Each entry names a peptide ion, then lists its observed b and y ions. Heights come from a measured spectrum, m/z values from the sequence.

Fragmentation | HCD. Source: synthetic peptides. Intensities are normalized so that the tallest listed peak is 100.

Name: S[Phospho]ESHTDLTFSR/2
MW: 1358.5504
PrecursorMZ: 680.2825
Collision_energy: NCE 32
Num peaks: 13
175.119 15 y1
262.151 7 y2
409.219 11 y3
488.746 62 y8²⁺
510.267 22 y4
521.139 2 b4
532.262 19 y9²⁺
596.783 4 y10²⁺
623.351 44 y5
738.378 58 y6
839.426 100 y7
976.485 23 y8
1063.517 7 y9

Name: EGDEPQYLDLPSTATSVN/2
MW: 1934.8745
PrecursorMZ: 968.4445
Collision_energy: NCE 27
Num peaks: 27
133.061 31 y1
232.129 33 y2
302.098 8 b3
319.161 11 y3
420.209 15 y4
431.141 28 b4
491.246 8 y5
528.194 3 b5
592.294 6 y6
656.252 21 b6
679.326 2 y7
776.378 100 y8
819.316 40 b7
889.463 18 y9
932.400 40 b8
1004.490 2 y10
1047.427 40 b9
1117.573 4 y11
1160.511 96 b10
1257.563 3 b11
1280.637 3 y12
1344.595 6 b12
1445.643 5 b13
1505.748 4 y14
1516.680 7 b14
1617.728 2 b15
1704.760 2 b16

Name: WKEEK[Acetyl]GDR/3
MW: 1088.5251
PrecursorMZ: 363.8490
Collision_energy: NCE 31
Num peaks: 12
158.094 7 b2²⁺
175.119 56 y1
259.140 8 y4²⁺
290.146 8 y2
315.182 3 b2
347.167 100 y3
444.224 7 b3
452.230 30 y7²⁺
517.273 30 y4
573.267 3 b4
646.315 43 y5
775.358 55 y6

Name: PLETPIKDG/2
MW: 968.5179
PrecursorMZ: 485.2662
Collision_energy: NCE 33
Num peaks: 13
191.066 13 y2
211.144 94 b2
319.161 96 y3
340.187 41 b3
432.245 8 y4
441.234 58 b4
447.750 12 b8²⁺
529.298 100 y5
538.287 28 b5
630.346 51 y6
651.371 15 b6
759.388 45 y7
872.472 47 y8

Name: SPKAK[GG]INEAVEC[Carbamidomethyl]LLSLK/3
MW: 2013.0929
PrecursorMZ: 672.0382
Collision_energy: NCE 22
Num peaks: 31
147.113 14 y1
185.092 4 b2
260.197 5 y2
313.187 9 b3
347.229 34 y3
367.217 4 y6²⁺
370.227 5 b6²⁺
427.248 11 b7²⁺
431.739 7 y7²⁺
460.313 9 y4
481.273 9 y8²⁺
491.769 45 b8²⁺
527.288 94 b9²⁺
573.397 10 y5
576.822 83 b10²⁺
626.362 5 b5
638.334 17 y11²⁺
641.344 38 b11²⁺
721.359 11 b12²⁺
733.428 29 y6
739.446 13 b6
777.901 12 b13²⁺
834.443 54 b14²⁺
862.470 100 y7
877.959 10 b15²⁺
934.501 14 b16²⁺
961.539 74 y8
982.532 8 b8
1032.576 38 y9
1053.569 8 b9
1161.618 10 y10

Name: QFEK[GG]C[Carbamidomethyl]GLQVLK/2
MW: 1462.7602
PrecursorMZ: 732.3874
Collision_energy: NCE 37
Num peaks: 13
147.113 99 y1
260.197 88 y2
276.134 13 b2
359.265 39 y3
405.177 10 b3
487.324 27 y4
600.408 10 y5
647.315 8 b4
657.429 63 y6
817.460 100 y7
977.451 10 b7
1059.598 26 y8
1188.641 25 y9

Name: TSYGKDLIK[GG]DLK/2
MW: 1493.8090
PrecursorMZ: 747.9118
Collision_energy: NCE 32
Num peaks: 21
147.113 44 y1
189.087 29 b2
260.197 88 y2
375.224 33 y3
409.172 8 b4
543.830 18 y8²⁺
572.340 38 y9²⁺
617.362 78 y4
652.294 25 b6
653.872 63 y10²⁺
697.388 34 y11²⁺
730.446 44 y5
765.378 21 b7
843.530 40 y6
878.462 25 b8
958.557 100 y7
1086.652 19 y8
1143.673 84 y9
1235.627 28 b10
1306.737 22 y10
1348.711 10 b11

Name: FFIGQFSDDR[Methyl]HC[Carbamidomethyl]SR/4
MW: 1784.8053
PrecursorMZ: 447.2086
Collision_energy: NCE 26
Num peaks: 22
175.119 1 y1
243.791 1 y5³⁺
282.133 1 y6³⁺
295.144 23 b2
349.486 4 y8³⁺
365.182 11 y5²⁺
398.509 4 y9³⁺
408.228 4 b3
422.182 1 y3
422.696 24 y6²⁺
441.195 1 y10³⁺
460.202 3 y11³⁺
465.250 1 b4
480.209 21 y7²⁺
497.897 9 y12³⁺
523.725 59 y8²⁺
559.241 3 y4
593.308 5 b5
597.259 70 y9²⁺
661.289 12 y10²⁺
689.799 100 y11²⁺
746.341 4 y12²⁺

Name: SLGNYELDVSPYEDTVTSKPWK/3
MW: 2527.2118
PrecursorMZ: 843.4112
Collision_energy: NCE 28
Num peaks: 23
147.113 17 y1
201.123 58 b2
258.145 17 b3
333.192 17 y2
372.188 17 b4
430.245 67 y3
535.251 17 b5
645.372 17 y5
725.864 100 y12²⁺
746.420 33 y6
769.380 75 y13²⁺
876.428 58 y15²⁺
932.970 92 y16²⁺
946.536 17 y8
997.491 58 y17²⁺
1061.563 33 y9
1078.505 8 b10
1079.023 42 y18²⁺
1136.044 8 y19²⁺
1164.555 42 y20²⁺
1190.605 25 y10
1450.721 75 y12
1537.753 42 y13

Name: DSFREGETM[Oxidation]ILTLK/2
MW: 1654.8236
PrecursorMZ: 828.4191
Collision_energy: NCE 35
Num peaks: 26
147.113 100 y1
203.066 5 b2
260.197 75 y2
350.135 2 b3
361.245 68 y3
411.175 4 b7²⁺
461.699 16 b8²⁺
474.329 35 y4
506.236 14 b4
535.216 39 b9²⁺
587.413 6 y5
591.758 13 b10²⁺
635.278 8 b5
648.300 3 b11²⁺
692.300 6 b6
698.824 13 b12²⁺
770.906 13 y13²⁺
821.342 35 b7
835.496 4 y7
922.390 33 b8
1021.560 3 y9
1069.426 72 b9
1150.602 3 y10
1182.510 34 b10
1295.594 9 b11
1396.641 6 b12

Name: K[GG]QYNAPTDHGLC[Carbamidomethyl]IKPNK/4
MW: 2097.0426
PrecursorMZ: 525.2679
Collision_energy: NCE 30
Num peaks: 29
147.113 9 y1
261.156 2 y2
324.659 6 b4²⁺
356.199 7 y9³⁺
358.208 20 y3
360.177 3 b5²⁺
371.204 9 b2
380.213 2 y6²⁺
460.575 39 y12³⁺
465.266 3 y8²⁺
484.254 7 y13³⁺
486.303 5 y4
533.795 16 y9²⁺
534.267 9 b3
576.623 4 y15³⁺
591.308 14 y10²⁺
599.388 3 y5
613.305 7 b15³⁺
641.832 25 y11²⁺
648.310 24 b4
690.359 100 y12²⁺
719.347 13 b5
725.877 21 y13²⁺
759.418 6 y6
782.899 9 y14²⁺
864.430 7 y15²⁺
872.502 2 y7
929.524 7 y8
1066.583 3 y9

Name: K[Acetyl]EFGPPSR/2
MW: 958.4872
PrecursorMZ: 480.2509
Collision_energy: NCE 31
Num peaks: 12
175.119 4 y1
228.632 2 y4²⁺
262.151 2 y2
300.155 28 b2
301.153 3 b5²⁺
359.204 5 y3
447.224 9 b3
456.257 24 y4
504.245 1 b4
513.278 39 y5
660.346 100 y6
789.389 25 y7

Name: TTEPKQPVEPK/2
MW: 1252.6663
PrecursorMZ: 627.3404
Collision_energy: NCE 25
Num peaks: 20
147.113 2 y1
203.103 13 b2
244.166 100 y2
332.145 9 b3
373.208 7 y3
413.245 1 y7²⁺
461.771 61 y8²⁺
505.761 2 b9²⁺
526.293 19 y9²⁺
554.288 1 b10²⁺
557.293 3 b5
569.329 25 y5
576.817 12 y10²⁺
685.352 20 b6
697.388 7 y6
825.483 2 y7
881.473 9 b8
922.536 62 y8
1010.515 59 b9
1051.578 11 y9